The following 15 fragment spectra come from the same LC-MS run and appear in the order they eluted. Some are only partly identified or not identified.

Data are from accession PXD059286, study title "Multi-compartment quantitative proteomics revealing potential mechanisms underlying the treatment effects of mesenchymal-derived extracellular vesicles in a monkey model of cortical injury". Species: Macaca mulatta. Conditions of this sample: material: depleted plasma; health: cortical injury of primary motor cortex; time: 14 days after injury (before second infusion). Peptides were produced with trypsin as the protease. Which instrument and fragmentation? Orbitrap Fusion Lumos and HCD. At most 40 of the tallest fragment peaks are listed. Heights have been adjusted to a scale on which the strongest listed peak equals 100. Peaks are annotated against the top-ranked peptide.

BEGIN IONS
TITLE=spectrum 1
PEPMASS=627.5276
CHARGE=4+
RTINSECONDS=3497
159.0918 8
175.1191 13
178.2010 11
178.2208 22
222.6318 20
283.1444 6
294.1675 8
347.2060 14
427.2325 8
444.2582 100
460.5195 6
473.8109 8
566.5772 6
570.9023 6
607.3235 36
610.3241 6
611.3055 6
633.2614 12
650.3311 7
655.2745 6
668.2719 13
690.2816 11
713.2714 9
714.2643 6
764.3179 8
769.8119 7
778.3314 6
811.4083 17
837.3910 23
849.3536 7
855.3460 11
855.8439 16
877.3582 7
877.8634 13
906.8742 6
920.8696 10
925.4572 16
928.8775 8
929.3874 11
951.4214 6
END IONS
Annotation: y1 +R 175.1191, y3 +AT 347.2060, y4 +P 444.2582, y4^2+ 222.6318, y5 +Y 607.3235, y7 +GF 811.4083, y8 +N 925.4572, b2 +HR 294.1675, b10^2+ 655.2745, b14^2+ 877.3582, b19^3+ 778.3314, y4-NH3 427.2325, b14^2+ 13C 877.8634
Possible peptides:
1. HRTGDEIRYQC(cam)INGFYPATR with an iron(III) ion in place of three protons (+52.911 Da) (unlocalised) - 40%

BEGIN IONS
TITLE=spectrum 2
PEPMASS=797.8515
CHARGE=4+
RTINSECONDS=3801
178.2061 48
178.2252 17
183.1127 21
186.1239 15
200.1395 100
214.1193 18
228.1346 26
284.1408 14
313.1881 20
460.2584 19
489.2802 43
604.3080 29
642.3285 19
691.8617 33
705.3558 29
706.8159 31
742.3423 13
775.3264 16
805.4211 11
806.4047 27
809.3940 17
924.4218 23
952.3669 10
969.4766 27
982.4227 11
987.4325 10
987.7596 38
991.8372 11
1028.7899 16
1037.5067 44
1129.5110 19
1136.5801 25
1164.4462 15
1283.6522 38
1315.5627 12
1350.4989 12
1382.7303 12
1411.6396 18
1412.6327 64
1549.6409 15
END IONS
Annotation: y4 489.2802, y5 +N(deam) 604.3080, y6 +T 705.3558, y7 +T 806.4047, y8 +Y 969.4766, y9 +C(cam) 1129.5110, y10 +W 1315.5627, y11 +P 1412.6327, y11^2+ 706.8159, y12^2+ +A 742.3423, y24^3+ 987.7596, b2 +NL 228.1346, a2 200.1395, int. PW 284.1408
Possible peptides:
1. NLDENYC(cam)RNPDGEKAPWC(cam)YTTN(deam)SQVR - 90%
Modified residues: carbamidomethylation on C7, carbamidomethylation on C18 and deamidation on N22; Elemental formula: C133H198N40O48S2; Calculated mass: 3187.3724 Da; Error: +1.4 ppm; Protein match: Plasminogen (PLG, P12545); Location: 318-343

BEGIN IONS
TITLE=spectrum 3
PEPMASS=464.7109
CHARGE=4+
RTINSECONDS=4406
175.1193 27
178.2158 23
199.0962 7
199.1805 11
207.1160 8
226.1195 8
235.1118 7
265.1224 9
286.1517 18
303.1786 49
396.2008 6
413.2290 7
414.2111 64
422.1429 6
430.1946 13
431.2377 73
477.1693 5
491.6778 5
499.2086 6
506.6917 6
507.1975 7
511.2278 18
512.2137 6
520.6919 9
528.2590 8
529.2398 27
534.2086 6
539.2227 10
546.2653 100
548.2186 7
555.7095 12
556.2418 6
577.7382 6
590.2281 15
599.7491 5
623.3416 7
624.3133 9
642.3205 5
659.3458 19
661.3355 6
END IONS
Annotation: y1 +R 175.1193, y3 +AG 303.1786, y5 +NE 546.2653, b5 528.2590, y3-NH3 286.1517, y4-H2O 414.2111, y5-NH3 529.2398, y5-NH3^2+ 265.1224, b5-NH3 511.2278
Possible peptides:
1. RDAGQYSC(cam)EIENEAGR as its M+1 isotope - 75%

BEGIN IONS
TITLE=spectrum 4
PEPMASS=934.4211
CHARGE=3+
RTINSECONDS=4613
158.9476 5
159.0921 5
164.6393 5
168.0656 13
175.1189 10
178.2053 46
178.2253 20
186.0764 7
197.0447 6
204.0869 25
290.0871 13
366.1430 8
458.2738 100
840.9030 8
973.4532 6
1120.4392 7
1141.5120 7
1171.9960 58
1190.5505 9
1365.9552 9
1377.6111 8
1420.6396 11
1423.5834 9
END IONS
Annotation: y1 +R 175.1189, y4 +PSV 458.2738, y13^2+ 840.9030, b9 1120.4392, b18^2+ 1171.9960, immonium W 159.0921
Possible peptides:
1. NYC(cam)RNPDAEIRPWC(cam)YTMDPSVR as its M+1 isotope - 60%

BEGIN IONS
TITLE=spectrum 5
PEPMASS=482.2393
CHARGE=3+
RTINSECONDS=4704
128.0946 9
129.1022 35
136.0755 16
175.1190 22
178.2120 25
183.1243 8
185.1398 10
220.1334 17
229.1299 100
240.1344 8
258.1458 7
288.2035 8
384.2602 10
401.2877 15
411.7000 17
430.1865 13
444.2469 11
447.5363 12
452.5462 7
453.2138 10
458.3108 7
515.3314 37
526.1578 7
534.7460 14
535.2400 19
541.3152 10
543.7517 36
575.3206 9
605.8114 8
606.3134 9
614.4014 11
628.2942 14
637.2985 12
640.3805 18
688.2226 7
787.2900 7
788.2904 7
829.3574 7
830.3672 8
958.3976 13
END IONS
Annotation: y1 +R 175.1190, y2 +L 288.2035, y3 +I 401.2877, b2 +KE 258.1458, b5 +D(fe)VY 688.2226, b6 +V 787.2900, y3-NH3 384.2602, b2-H2O 240.1344, immonium Y 136.0755
Possible peptides:
1. KEDVYVVGTILR with an iron(III) ion in place of three protons (+52.911 Da) (unlocalised) - 90%

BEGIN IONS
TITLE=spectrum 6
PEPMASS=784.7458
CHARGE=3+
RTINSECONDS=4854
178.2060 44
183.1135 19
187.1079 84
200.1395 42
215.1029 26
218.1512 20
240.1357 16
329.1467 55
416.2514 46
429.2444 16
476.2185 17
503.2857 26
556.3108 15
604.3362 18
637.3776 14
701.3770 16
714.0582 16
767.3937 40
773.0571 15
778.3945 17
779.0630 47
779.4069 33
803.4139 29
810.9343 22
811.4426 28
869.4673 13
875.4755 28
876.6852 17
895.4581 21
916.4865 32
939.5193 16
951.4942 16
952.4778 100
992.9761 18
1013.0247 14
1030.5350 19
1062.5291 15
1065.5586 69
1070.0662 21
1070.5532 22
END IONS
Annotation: y2 +AK 218.1512, y4 +PT 416.2514, y5 +S 503.2857, y6 +T 604.3362, y7 +Y 767.3937, y8 +Q 895.4581, y9 +G 952.4778, y10 +L 1065.5586, y15^2+ 810.9343, b2 +N(deam)V 215.1029, b3 +N 329.1467, b4 +F 476.2185, b7 +QKA 803.4139, b8 +I 916.4865, b9 +N 1030.5350, y2-H2O 200.1395, a2 187.1079, p-NH3^3+ 779.0630, y15^2+ 13C 811.4426
Possible peptides:
1. N(deam)VNFQKAINEKLGQYTSPTAK - 85%
2. NVN(deam)FQKAINEKLGQYTSPTAK - 15%
Modified residues: deamidation on N1; Elemental formula: C104H166N28O34; Calculated mass: 2351.2121 Da; Error: +1.5 ppm; Protein match: Uncharacterized protein (LOC723314, H9H2P7); Location: 514-534

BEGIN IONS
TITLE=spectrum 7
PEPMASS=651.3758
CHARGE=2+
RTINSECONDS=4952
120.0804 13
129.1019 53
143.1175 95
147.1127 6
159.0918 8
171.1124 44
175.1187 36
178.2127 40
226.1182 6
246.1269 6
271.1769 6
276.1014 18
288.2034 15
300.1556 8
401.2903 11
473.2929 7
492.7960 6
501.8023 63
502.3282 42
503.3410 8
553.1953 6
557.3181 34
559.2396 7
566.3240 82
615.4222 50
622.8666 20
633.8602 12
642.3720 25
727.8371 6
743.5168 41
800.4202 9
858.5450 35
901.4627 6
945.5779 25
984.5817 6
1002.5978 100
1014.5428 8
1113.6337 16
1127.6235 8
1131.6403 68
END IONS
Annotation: y1 +R 175.1187, y2 +L 288.2034, y3 +I 401.2903, y4 +T 502.3282, y5 +L 615.4222, y6 +K 743.5168, y7 +D 858.5450, y8 +S 945.5779, y8^2+ 473.2929, y9 +G 1002.5978, y9^2+ 501.8023, y10 +E 1131.6403, y10^2+ 566.3240, y11^2+ +L 622.8666, b2 +GL 171.1124, b3 +E 300.1556, b6 +GSD 559.2396, b8 +KL 800.4202, b9 +T 901.4627, b10 +I 1014.5428, b11 +L 1127.6235, y2-NH3 271.1769, y9-H2O 984.5817, y9-H2O^2+ 492.7960, y10-H2O 1113.6337, y10-H2O^2+ 557.3181, a2 143.1175, p-H2O^2+ 642.3720
Possible peptides:
1. GLEGSDKLTILR - 99%
Modified residues: none; Elemental formula: C56H100N16O19; Calculated mass: 1300.7351 Da; Error: +1.5 ppm; Cleavage: one end was not made by the enzyme

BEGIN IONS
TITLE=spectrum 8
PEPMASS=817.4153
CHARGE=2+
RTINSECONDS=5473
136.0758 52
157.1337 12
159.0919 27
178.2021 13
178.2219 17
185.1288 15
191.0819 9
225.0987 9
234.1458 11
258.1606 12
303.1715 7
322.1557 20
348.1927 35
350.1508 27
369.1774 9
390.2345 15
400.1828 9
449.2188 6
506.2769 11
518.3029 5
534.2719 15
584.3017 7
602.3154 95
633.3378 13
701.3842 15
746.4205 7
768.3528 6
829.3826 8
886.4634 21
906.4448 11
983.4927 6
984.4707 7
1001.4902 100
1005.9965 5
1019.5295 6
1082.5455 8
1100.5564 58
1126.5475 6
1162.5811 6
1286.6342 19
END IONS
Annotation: y2 +SK 234.1458, y4 +GV 390.2345, y6 +PD 602.3154, y7 +V 701.3842, y9 +GQ 886.4634, y10 +N(deam) 1001.4902, y11 +V 1100.5564, y12 +W 1286.6342, b2 +AL 185.1288, b3 +Y 348.1927, b4 +W 534.2719, b5 +V 633.3378, y6-H2O 584.3017, y10-NH3 984.4707, y11-H2O 1082.5455, a2 157.1337, a4 506.2769, int. YW-CO 322.1557, int. YW 350.1508, int. VPDG 369.1774, int. VN(deam)GQ 400.1828, int. YWV 449.2188, immonium Y 136.0758, immonium W 159.0919
Possible peptides:
1. ALYWVN(deam)GQVPDGVSK - 99%
Modified residues: deamidation on N6; Elemental formula: C75H112N18O23; Calculated mass: 1632.8148 Da; Error: +0.8 ppm

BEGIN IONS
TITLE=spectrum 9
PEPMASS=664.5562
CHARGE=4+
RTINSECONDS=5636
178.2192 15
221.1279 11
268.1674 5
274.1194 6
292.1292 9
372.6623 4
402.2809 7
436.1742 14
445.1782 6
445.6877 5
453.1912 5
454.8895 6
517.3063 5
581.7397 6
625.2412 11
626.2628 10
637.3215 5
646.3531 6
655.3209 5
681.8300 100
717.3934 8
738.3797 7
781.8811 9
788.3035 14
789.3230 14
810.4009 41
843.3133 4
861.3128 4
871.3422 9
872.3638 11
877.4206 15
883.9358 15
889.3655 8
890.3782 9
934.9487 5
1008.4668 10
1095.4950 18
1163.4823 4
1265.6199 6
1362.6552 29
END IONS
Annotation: y3 +RVK 402.2809, y4 +D 517.3063, y5 +E 646.3531, y6 +A 717.3934, y7 +C(cam) 877.4206, y8 +M 1008.4668, y9 +S 1095.4950, y12 +PGL 1362.6552, y12^2+ 681.8300, y12^3+ 454.8895, y13^2+ +L 738.3797, y14^2+ +S 781.8811, y15^2+ +G 810.4009, y16^2+ +F 883.9358, b6 625.2412, b7 +Y 788.3035, b8 +T 889.3655, b8^2+ 445.1782, b4-H2O 453.1912, b8-H2O 871.3422, b8-H2O^2+ 436.1742, b11-H2O^2+ 581.7397, int. LPG 268.1674, int. FGS-H2O 274.1194, int. FGS 292.1292
Possible peptides:
1. M(ox)HSVN(-nh3)GYTFGSLPGLSMC(cam)AEDRVK - 70%

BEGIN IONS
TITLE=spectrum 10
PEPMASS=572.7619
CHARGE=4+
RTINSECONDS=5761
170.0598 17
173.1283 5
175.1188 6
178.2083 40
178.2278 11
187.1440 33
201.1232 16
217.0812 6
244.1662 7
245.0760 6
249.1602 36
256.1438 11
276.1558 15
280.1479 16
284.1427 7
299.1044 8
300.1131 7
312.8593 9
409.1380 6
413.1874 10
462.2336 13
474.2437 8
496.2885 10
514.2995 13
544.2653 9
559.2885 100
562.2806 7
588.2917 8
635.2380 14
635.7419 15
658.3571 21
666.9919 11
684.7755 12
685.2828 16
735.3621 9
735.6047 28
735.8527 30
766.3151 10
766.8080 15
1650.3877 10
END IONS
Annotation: y2 +EK 276.1558, y3 +W 462.2336, y4 +P 559.2885, y4^2+ 280.1479, y5 +V 658.3571, b5 514.2995, b10^2+ 544.2653, b11^2+ +E(fe) 635.2380, b12^2+ +V 684.7755, b13^2+ +Y 766.3151, y11-NH3^2+ 685.2828, b5-H2O 496.2885, b11^2+ 13C 635.7419
Possible peptides:
1. KLGQSLDC(cam)NAEVYVVPWEK + an iron(III) ion in place of three protons (+52.911 Da) (site open) - 90%
Protein match: Cystatin kininogen-type domain-containing protein (KNG1, G7MK69); Location: 344-362

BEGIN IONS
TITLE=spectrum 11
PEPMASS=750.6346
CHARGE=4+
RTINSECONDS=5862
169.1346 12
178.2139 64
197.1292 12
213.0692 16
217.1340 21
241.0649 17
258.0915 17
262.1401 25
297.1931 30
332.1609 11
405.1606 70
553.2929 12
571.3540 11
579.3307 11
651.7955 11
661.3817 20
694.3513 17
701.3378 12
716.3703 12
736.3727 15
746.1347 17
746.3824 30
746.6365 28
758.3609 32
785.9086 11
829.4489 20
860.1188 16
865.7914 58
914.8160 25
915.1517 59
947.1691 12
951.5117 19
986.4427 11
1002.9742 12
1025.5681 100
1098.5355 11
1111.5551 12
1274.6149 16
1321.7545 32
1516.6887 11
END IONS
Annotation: y2 +DK 262.1401, y5 +YYK 716.3703, y6 +L 829.4489, y8 +PV 1025.5681, y11 +PAK 1321.7545, y11^2+ 661.3817, y16^2+ 951.5117, y22^3+ 865.7914, y23^3+ +F 914.8160, y24^3+ +P 947.1691, b2 +C(cam)P 258.0915, b3 +F 405.1606, b11^2+ 651.7955, b12^2+ +V 701.3378, b13^2+ +N 758.3609, p-H2O^4+ 746.1347, p-NH3^4+ 746.3824, int. PV-CO 169.1346, int. PV 197.1292, int. PAK 297.1931, int. YPA 332.1609, int. PLRPD 579.3307, int. PLRPDN(deam) 694.3513, p-NH3^4+ 13C 746.6365, y23^3+ 13C 915.1517
Possible peptides:
1. C(cam)PFPLRPDN(deam)GFVNYPAKPVLYYKDK - 90%
Modified residues: carbamidomethylation on C1 and deamidation on N9; Elemental formula: C142H207N33O37S; Calculated mass: 2998.5051 Da; Error: +1.4 ppm

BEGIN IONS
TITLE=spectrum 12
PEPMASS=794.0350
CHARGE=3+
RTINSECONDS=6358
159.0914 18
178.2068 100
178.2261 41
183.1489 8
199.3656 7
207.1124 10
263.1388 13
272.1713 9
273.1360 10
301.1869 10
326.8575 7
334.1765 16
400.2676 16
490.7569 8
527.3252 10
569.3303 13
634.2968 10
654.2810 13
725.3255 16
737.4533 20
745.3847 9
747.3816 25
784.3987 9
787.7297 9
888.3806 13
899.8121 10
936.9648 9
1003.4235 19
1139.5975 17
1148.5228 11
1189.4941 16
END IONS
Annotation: y6 654.2810, y7 +A 725.3255, y8 +Y 888.3806, y9 +D 1003.4235, y10 +W 1189.4941, b5 634.2968, b6 +I 747.3816, a2 273.1360, int. YIG 334.1765, immonium W 159.0914
Possible peptides:
1. HYYIGIIETTWDYASD(-h2o)HGEK - 20%
2. HYYIGIIETTWDYAS(-h2o)DHGEK - 15%
3. HYYIGIIETTWDYASDHGE(-h2o)K - 5%

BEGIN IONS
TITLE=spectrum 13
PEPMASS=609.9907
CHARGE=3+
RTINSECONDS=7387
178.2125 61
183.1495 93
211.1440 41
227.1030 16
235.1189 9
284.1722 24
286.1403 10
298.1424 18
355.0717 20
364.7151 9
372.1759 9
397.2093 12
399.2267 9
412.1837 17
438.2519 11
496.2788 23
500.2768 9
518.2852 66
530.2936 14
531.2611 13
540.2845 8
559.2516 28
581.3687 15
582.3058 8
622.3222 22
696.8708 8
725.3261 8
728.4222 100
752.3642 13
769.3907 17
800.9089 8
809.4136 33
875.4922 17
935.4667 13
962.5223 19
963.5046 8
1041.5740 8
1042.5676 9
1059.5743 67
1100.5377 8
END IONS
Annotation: y2 +HK 284.1722, y4 +PH 518.2852, y6 +PL 728.4222, y6^2+ 364.7151, y7 +F 875.4922, y7^2+ 438.2519, y8 +S 962.5223, y9 +P 1059.5743, y9^2+ 530.2936, y14^2+ 809.4136, b2 +PL 211.1440, b6 622.3222, b7 +F 769.3907, b10 +PSF 1100.5377, y4-H2O 500.2768, y9-H2O 1041.5740, y14-NH3^2+ 800.9089, b7-NH3 752.3642, b9-H2O 935.4667, a2 183.1495, int. PE 227.1030, int. PH 235.1189, int. PEA 298.1424, int. PHH 372.1759, int. PEAN 412.1837, int. PEANF 559.2516
Possible peptides:
1. PLPEANFPSFPLPHHK - 99%
Modified residues: none; Elemental formula: C88H126N22O21; Calculated mass: 1826.9468 Da; Error: +1.9 ppm; Cleavage: one end was not made by the enzyme

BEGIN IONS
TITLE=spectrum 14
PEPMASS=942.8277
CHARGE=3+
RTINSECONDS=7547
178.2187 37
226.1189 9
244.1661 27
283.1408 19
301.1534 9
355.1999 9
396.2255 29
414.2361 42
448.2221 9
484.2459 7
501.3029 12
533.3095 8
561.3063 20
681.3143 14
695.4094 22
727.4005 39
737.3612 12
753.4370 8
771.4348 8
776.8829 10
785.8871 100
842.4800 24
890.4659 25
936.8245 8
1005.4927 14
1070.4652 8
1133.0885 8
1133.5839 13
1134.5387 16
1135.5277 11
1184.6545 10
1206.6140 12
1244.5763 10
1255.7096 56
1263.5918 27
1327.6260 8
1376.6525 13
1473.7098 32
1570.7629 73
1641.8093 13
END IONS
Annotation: y2 +PK 244.1661, y5 +LGS 501.3029, y7 +PE 727.4005, y8 +Y 890.4659, y9 +D 1005.4927, y10 +E 1134.5387, y11 +E 1263.5918, y12 +L 1376.6525, y13 +P 1473.7098, y13^2+ 737.3612, y14 +P 1570.7629, y14^2+ 785.8871, y15 +A 1641.8093, y21^2+ 1133.0885, y22^2+ +F 1206.6140, b3 +GDK 301.1534, b4 +L 414.2361, b5 +F 561.3063, b11 1184.6545, b12 +A 1255.7096, y7-H2O^2+ 355.1999, y14-H2O^2+ 776.8829, b3-H2O 283.1408, b4-H2O 396.2255, a5 533.3095, p-NH3^3+ 936.8245, int. PPLEED 681.3143, y21^2+ 13C 1133.5839
Possible peptides:
1. GDKLFGPDLKLAPPLEEDYPELGSPK as its M+1 isotope - 99%
Modified residues: none; Elemental formula: C130H201N29O41; Calculated mass: 2824.4535 Da

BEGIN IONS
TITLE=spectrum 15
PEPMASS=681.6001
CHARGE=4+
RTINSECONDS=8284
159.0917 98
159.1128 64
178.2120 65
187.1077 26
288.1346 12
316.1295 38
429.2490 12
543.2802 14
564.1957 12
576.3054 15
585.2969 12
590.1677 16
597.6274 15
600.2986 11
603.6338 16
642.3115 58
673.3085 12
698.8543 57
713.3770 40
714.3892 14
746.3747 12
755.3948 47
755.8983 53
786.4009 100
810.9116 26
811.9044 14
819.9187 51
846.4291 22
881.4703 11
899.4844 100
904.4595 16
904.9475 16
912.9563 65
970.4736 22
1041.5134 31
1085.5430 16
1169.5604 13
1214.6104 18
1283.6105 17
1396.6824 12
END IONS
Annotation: y5 576.3054, y6 +H 713.3770, y8 +QE 970.4736, y9 +A 1041.5134, y10 +Q 1169.5604, y10^2+ 585.2969, y11 +N 1283.6105, y11^2+ 642.3115, y12 +L 1396.6824, y12^2+ 698.8543, y13^2+ +L 755.3948, y14^2+ +E 819.9187, y15^2+ +W 912.9563, y22^3+ 846.4291, b2 +SV 187.1077, b5 +GGK 429.2490, b7 +ED 673.3085, b8 +L 786.4009, b9 +I 899.4844, b10 +W 1085.5430, b10^2+ 543.2802, b11 +E 1214.6104, y13-H2O^2+ 746.3747, y14-H2O^2+ 810.9116, y15-NH3^2+ 904.4595, b9-H2O 881.4703, a2 159.1128, int. WE-CO 288.1346, int. WE 316.1295, immonium W 159.0917, y13^2+ 13C 755.8983
Possible peptides:
1. SVGGKEDLIWELLNQAQEHFGKD(-h2o)K - 85%
Modified residues: dehydration on D23; Elemental formula: C122H187N33O38; Calculated mass: 2722.3715 Da; Error: -0.1 ppm